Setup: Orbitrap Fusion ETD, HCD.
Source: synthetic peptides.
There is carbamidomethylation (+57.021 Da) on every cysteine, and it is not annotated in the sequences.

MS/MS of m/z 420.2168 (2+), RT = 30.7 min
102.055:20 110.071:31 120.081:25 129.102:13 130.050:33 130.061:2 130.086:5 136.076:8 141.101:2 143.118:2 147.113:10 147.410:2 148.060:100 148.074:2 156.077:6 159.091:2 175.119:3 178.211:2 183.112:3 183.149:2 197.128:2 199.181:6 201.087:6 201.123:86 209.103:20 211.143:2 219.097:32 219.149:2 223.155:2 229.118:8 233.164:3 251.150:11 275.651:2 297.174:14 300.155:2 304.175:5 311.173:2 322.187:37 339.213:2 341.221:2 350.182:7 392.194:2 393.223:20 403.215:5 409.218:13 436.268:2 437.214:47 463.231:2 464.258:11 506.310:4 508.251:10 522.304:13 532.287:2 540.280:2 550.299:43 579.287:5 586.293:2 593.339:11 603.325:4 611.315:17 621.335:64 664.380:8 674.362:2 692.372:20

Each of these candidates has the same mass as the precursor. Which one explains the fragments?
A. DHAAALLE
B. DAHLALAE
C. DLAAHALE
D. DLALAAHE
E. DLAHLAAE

Answer: E

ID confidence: firm
Ions assigned: 148.060 = y1, 219.097 = y2, 403.215 = y4, 540.280 = y5, 611.315 = y6, 229.118 = b2, 300.155 = b3, 437.214 = b4, 550.299 = b5, 275.651 = b5^2+, 621.335 = b6, 311.173 = b6^2+, 692.372 = b7, 130.050 = y1-H2O, 201.087 = y2-H2O, 532.287 = b5-H2O, 603.325 = b6-H2O, 674.362 = b7-H2O, 201.123 = a2, 409.218 = a4, 522.304 = a5, 593.339 = a6, 664.380 = a7, 209.103 = internal-AH, 223.155 = internal-HL-CO, 251.150 = internal-HL, 322.187 = internal-LAH, 393.223 = internal-AHLA, 102.055 = E immonium, 110.071 = H immonium